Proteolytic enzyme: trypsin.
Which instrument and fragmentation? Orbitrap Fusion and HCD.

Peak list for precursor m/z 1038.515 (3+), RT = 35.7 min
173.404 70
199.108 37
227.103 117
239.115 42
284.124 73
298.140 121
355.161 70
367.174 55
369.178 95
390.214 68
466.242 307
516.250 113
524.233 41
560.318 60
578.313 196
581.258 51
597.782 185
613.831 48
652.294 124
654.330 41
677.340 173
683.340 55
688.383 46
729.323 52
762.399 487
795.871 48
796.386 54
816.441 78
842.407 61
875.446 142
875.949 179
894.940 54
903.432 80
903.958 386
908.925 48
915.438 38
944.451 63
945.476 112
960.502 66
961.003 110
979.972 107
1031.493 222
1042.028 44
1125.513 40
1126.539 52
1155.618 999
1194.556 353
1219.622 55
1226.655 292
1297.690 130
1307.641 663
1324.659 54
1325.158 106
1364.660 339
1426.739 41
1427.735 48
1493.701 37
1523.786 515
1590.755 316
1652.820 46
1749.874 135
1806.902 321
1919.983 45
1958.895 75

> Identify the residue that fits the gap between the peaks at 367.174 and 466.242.
The gap amounts to 99.068; the matching residue is valine (V) at residue mass 99.068.

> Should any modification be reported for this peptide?
Negative.

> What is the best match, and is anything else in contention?
THGAVPNPEQYIGPEPEAAPLEQQGLGWK, high, 99%

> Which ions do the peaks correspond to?
y10 1155.618; b12 1307.641; y14 1523.786; y14++ 762.399; y17++ 903.958; b11 1194.556; b13 1364.660; y17 1806.902; b15 1590.755; b5 466.242; y11 1226.655; b10 1031.493; y10++ 578.313; b11++ 597.782; y16++ iso1 875.949; b7 677.340; y16++ 875.446; y16 1749.874; y12 1297.690; internal-PEA 298.140; internal-PE 227.103; b10++ 516.250; y8 945.476; y18++ iso1 961.003; b19++ 979.972; y24++ iso1 1325.158; internal-PEAA 369.178; b9 903.432; y7 816.441; internal-GPE 284.124; internal-PEQ 355.161; y3 390.214; y18++ 960.502; b18++ 944.451; y5 560.318; b4 367.174; y17-H2O++ 894.940; y24++ 1324.659; internal-PNPEQY 729.323; y11++ 613.831; y13 iso1 1427.735; b15++ 795.871; b17++ 908.925; y15 1652.820; y6 688.383; y18 1919.983; y19++ 1042.028; b2 239.115; internal-PEPEA 524.233; b12++ 654.330; y13 1426.739; internal-PE-CO 199.108